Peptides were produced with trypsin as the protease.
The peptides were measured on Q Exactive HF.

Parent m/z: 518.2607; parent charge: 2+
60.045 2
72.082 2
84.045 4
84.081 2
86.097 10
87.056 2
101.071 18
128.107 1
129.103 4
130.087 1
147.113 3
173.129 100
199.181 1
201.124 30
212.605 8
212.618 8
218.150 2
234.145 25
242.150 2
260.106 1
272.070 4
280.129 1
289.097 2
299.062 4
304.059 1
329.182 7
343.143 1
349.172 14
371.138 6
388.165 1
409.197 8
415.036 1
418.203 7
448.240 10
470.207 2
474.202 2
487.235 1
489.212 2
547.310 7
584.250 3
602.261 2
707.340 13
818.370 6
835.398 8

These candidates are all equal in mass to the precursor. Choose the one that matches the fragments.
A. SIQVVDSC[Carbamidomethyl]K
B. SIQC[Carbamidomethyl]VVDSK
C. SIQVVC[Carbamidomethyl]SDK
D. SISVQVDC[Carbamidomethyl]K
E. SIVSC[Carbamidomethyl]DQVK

Answer: B
Series b and y, matched ions: 6 for A, 11 for B, 7 for C, 4 for D and 4 for E.

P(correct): 0.99
Labelled peaks: 147.113 = y1, 234.145 = y2, 349.172 = y3, 448.240 = y4, 547.310 = y5, 707.340 = y6, 835.398 = y7, 418.203 = y7++, 201.124 = b2, 329.182 = b3, 489.212 = b4, 129.103 = y1-H2O, 130.087 = y1-NH3, 818.370 = y7-NH3, 409.197 = y7-H2O++, 60.045 = a1, 173.129 = a2, 242.150 = int IQ, 260.106 = int C[Carbamidomethyl]V, 289.097 = int QC[Carbamidomethyl], 388.165 = int QC[Carbamidomethyl]V, 474.202 = int C[Carbamidomethyl]VVD, 487.235 = int QC[Carbamidomethyl]VV, 72.082 = imm V, 84.045 = imm Q-NH3, 84.081 = imm K-NH3, 86.097 = imm L/I, 101.071 = imm Q